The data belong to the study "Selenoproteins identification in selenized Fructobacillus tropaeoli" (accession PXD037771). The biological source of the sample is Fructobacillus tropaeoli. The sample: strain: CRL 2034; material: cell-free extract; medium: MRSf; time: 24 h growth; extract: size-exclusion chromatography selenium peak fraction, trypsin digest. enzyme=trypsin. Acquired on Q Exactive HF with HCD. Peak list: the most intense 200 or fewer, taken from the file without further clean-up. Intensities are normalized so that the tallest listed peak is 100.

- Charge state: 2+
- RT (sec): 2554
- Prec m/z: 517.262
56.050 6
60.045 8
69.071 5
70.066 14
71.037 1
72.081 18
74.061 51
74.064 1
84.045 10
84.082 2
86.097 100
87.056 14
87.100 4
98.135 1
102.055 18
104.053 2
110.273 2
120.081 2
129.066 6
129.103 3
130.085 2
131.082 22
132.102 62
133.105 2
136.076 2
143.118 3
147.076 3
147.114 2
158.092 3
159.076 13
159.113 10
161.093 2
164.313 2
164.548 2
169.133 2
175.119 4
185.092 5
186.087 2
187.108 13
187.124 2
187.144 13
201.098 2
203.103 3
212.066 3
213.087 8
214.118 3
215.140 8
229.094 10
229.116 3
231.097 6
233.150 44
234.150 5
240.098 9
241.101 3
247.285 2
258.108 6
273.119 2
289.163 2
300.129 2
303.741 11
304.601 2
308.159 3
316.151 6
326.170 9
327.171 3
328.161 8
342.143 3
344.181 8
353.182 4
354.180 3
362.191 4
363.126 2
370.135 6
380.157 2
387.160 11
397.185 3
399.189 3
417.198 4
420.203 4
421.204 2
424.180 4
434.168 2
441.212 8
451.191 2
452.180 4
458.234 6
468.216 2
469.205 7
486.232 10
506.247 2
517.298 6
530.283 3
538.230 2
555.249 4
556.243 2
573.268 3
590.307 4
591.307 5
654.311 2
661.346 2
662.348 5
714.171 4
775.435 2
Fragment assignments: 60.045 a1, 72.081 imm V, 74.061 imm T, 84.045 imm E-H2O, 86.097 imm L/I, 87.056 imm N, 87.100 imm L/I+i, 102.055 imm E, 131.082 a2, 132.102 y1, 133.105 y1+i, 158.092 int. AN-CO, 159.076 b2, 159.113 int. VS-CO, 186.087 int. AN, 187.108 int. VS, 201.098 int. NN-CO, 203.103 int. ET-CO, 213.087 int. ET-H2O, 214.118 int. NV, 215.140 y2-H2O, 229.094 int. NN, 229.116 int. VE, 231.097 int. ET, 233.150 y2, 234.150 y2+i, 273.119 b3, 300.129 int. ANN, 316.151 int. SVE, 328.161 int. NNV, 344.181 y3-H2O, 362.191 y3, 370.135 b4-NH3, 387.160 b4, 417.198 int. SVET, 458.234 a5, 468.216 b5-H2O, 469.205 b5-NH3, 486.232 b5, 530.283 y5-H2O, 555.249 b6-H2O, 556.243 b6-NH3, 573.268 b6, 654.311 b7-H2O
Candidate sequences:
* SANNVSVETI | 0.99
Modified residues: none | Chemical formula: C42H72N12O18 | Monoisotopic mass: 1032.5088 Da | Bonds covered: 8 of 9 | Protein: Pyruvate kinase (FTRO_0020520, A0A3F3GXP2) | Residues: 463-472 | Observed mass: 1032.509 Da | Order not shown by the fragments: S1-A2